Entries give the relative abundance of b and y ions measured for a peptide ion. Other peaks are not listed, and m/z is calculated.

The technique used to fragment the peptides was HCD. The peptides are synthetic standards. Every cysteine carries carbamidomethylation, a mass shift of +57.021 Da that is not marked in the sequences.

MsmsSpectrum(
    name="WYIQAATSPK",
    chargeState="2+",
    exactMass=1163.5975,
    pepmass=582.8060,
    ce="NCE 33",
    peaks=[(147.113,3,"y1"),(244.166,24,"y2"),(331.198,17,"y3"),(350.150,44,"b2"),(351.693,1,"y7^2"),(408.235,2,"y8^2"),(432.245,11,"y4"),(463.234,6,"b3"),(489.766,1,"y9^2"),(503.282,16,"y5"),(574.320,46,"y6"),(591.293,1,"b4"),(662.330,1,"b5"),(702.378,52,"y7"),(733.367,1,"b6"),(815.462,100,"y8"),(978.525,37,"y9")]
)

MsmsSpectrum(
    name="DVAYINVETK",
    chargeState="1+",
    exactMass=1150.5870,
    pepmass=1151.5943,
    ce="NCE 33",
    peaks=[(147.113,3,"y1"),(215.103,21,"b2"),(248.160,20,"y2"),(286.140,100,"b3"),(377.203,14,"y3"),(449.203,77,"b4"),(476.271,27,"y4"),(562.287,26,"b5"),(590.314,50,"y5"),(676.330,16,"b6"),(703.398,25,"y6"),(775.398,22,"b7"),(866.462,13,"y7"),(904.441,3,"b8"),(937.499,9,"y8"),(1036.567,3,"y9")]
)

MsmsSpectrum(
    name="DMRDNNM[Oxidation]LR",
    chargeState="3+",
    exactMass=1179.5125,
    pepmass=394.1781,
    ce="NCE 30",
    peaks=[(175.119,88,"y1"),(288.203,100,"y2"),(403.176,10,"b3"),(435.238,33,"y3"),(467.730,26,"y7^2"),(518.203,24,"b4"),(533.250,8,"y8^2"),(549.281,8,"y4"),(632.246,40,"b5"),(746.289,24,"b6")]
)

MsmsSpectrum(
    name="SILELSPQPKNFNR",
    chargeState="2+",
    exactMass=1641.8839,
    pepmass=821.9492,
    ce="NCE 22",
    peaks=[(175.119,7,"y1"),(201.123,12,"b2"),(289.162,3,"y2"),(314.207,14,"b3"),(436.230,5,"y3"),(443.250,39,"b4"),(500.770,14,"y8^2"),(544.286,20,"y9^2"),(550.273,10,"y4"),(556.334,20,"b5"),(600.828,27,"y10^2"),(643.366,26,"b6"),(665.349,19,"y11^2"),(721.891,55,"y12^2"),(775.421,37,"y6"),(868.477,12,"b8"),(903.480,5,"y7"),(1000.532,100,"y8"),(1087.564,52,"y9"),(1093.625,2,"b10"),(1200.648,18,"y10"),(1207.668,2,"b11"),(1329.691,7,"y11"),(1354.737,2,"b12"),(1442.775,4,"y12"),(1468.779,4,"b13")]
)

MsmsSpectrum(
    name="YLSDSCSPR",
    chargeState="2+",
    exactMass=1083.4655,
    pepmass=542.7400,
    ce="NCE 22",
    peaks=[(175.119,1,"y1"),(272.172,4,"y2"),(277.155,66,"b2"),(303.637,1,"y5^2"),(359.204,4,"y3"),(361.150,1,"y6^2"),(364.187,7,"b3"),(404.666,4,"y7^2"),(461.208,7,"y8^2"),(479.214,4,"b4"),(519.234,5,"y4"),(566.246,1,"b5"),(606.266,9,"y5"),(721.293,10,"y6"),(726.276,1,"b6"),(808.325,100,"y7"),(813.308,1,"b7"),(921.409,5,"y8")]
)

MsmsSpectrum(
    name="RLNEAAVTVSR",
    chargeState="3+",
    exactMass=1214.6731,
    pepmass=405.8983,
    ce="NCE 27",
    peaks=[(175.119,7,"y1"),(181.113,1,"y3^2"),(231.637,4,"y4^2"),(257.143,6,"b4^2"),(262.151,16,"y2"),(270.192,2,"b2"),(281.171,3,"y5^2"),(292.661,9,"b5^2"),(328.180,3,"b6^2"),(361.219,27,"y3"),(377.714,1,"b7^2"),(384.235,10,"b3"),(428.238,3,"b8^2"),(462.267,100,"y4"),(513.278,61,"b4"),(561.336,38,"y5"),(584.315,42,"b5"),(632.373,28,"y6"),(655.352,77,"b6"),(703.410,2,"y7"),(754.421,11,"b7"),(855.468,1,"b8")]
)

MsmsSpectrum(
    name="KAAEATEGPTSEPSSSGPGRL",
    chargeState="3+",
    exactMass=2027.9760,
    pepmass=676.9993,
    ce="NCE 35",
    peaks=[(132.102,1,"y1"),(200.139,1,"b2"),(221.642,1,"y4^2"),(271.176,3,"b3"),(337.185,1,"y7^2"),(345.224,1,"y3"),(351.177,3,"b7^2"),(379.688,2,"b8^2"),(400.219,5,"b4"),(428.214,2,"b9^2"),(429.227,29,"y9^2"),(442.277,10,"y4"),(471.256,6,"b5"),(478.738,4,"b10^2"),(499.299,17,"y5"),(572.304,5,"b6"),(586.331,17,"y6"),(636.315,1,"y13^2"),(673.363,25,"y7"),(701.346,12,"b7"),(722.334,1,"b15^2"),(758.368,27,"b8"),(760.395,31,"y8"),(855.421,1,"b9"),(857.448,100,"y9"),(956.468,5,"b10"),(986.490,5,"y10"),(1043.500,3,"b11"),(1073.522,5,"y11"),(1172.543,9,"b12"),(1174.570,3,"y12")]
)

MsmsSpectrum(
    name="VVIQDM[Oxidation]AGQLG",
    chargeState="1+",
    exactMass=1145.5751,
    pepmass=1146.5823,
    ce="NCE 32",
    peaks=[(189.123,3,"y2"),(199.144,100,"b2"),(312.228,45,"b3"),(317.182,7,"y3"),(374.203,7,"y4"),(440.287,29,"b4"),(445.241,5,"y5"),(555.314,74,"b5"),(592.276,9,"y6"),(702.349,42,"b6"),(707.303,5,"y7"),(773.386,32,"b7"),(830.408,21,"b8"),(835.361,3,"y8"),(948.445,2,"y9"),(958.466,21,"b9"),(1047.514,2,"y10"),(1071.550,6,"b10")]
)